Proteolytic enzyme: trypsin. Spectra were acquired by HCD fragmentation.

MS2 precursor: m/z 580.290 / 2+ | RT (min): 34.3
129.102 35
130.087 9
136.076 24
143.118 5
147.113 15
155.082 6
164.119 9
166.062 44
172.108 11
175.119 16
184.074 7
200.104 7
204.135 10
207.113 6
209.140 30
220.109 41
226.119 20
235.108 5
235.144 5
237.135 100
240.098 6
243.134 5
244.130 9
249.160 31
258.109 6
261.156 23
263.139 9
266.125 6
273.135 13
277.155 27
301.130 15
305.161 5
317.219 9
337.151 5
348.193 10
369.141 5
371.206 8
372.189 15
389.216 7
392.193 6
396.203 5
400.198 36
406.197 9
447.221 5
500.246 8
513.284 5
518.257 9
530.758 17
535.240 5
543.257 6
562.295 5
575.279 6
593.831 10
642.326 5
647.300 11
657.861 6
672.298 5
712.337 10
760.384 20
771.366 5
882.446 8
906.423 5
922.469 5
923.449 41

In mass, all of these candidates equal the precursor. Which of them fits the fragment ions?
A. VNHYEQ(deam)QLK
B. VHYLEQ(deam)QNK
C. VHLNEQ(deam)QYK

Option B: VHYLEQ(deam)QNK.

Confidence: 0.99
Ions assigned: 129.102 = y1-H2O, 130.087 = y1-NH3, 136.076 = imm(Y), 147.113 = y1, 209.140 = a2, 237.135 = b2, 243.134 = internal LE, 244.130 = y2-NH3, 249.160 = internal YL-CO, 258.109 = internal Q(deam)Q, 261.156 = y2, 273.135 = internal HY-CO, 277.155 = internal YL, 301.130 = internal HY, 371.206 = y3-H2O, 372.189 = y3-NH3, 389.216 = y3, 400.198 = b3, 406.197 = internal YLE, 500.246 = y4-H2O, 513.284 = b4, 518.257 = y4, 530.758 = y8++, 535.240 = internal YLEQ(deam), 543.257 = internal HYLE, 642.326 = b5, 647.300 = y5, 760.384 = y6, 771.366 = b6, 906.423 = y7-NH3, 923.449 = y7